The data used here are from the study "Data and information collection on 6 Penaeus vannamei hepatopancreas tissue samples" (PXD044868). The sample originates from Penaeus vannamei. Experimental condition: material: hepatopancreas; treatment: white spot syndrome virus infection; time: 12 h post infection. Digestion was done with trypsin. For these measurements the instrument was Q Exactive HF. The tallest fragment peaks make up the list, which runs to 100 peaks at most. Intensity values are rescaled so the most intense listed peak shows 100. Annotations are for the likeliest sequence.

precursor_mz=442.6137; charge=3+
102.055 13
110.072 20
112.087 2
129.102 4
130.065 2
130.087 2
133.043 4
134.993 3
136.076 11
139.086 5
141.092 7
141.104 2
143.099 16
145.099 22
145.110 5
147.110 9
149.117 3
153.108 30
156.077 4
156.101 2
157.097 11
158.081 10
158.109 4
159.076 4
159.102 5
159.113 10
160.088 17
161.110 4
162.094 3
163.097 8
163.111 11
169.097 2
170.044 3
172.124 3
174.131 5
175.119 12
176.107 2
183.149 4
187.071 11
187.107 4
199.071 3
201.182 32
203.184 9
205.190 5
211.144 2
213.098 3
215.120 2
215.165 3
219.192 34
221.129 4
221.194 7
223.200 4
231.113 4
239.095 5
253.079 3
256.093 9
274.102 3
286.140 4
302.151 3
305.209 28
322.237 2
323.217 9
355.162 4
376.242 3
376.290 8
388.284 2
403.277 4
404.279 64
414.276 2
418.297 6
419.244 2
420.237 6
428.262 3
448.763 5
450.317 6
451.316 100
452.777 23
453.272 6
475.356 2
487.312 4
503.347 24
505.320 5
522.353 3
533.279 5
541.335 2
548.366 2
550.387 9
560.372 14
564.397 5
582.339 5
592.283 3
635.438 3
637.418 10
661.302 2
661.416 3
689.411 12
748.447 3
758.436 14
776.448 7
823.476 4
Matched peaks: 451.32: y(1) +K(itraq8) | 550.39: y(2) +V | 637.42: y(3) +S | 823.48: y(5) +GE | 404.28: b(1) +(itraq8)-V | 503.35: b(2) +V | 560.37: b(3) +G | 689.41: b(4) +E | 776.45: b(5) +S | 748.45: y(4)-H2O | 452.78: y(6)-H2O++ | 453.27: y(6)-NH3++ | 758.44: b(5)-H2O | 376.29: a(1) | 475.36: a(2) | 661.42: a(4) | 256.09: int GES-H2O | 274.10: int GES | 286.14: int VGE | 102.06: E immonium | 305.21: whole tag
Interpretation: (itraq8)-VVGESVK(itraq8) [0.99]
PTMs: an iTRAQ 8-plex tag on the N-terminus and an iTRAQ 8-plex tag on K7 | Calculated mass: 1324.8176 Da | Share of listed intensity explained: 42% | Bond coverage: 6 of 6 | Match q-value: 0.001 | Protein: Spermatogonial stem-cell renewal factor (C7M84_019389, A0A3R7P724) | Residues: 788-794 | Species: Penaeus vannamei | Order not shown by the fragments: none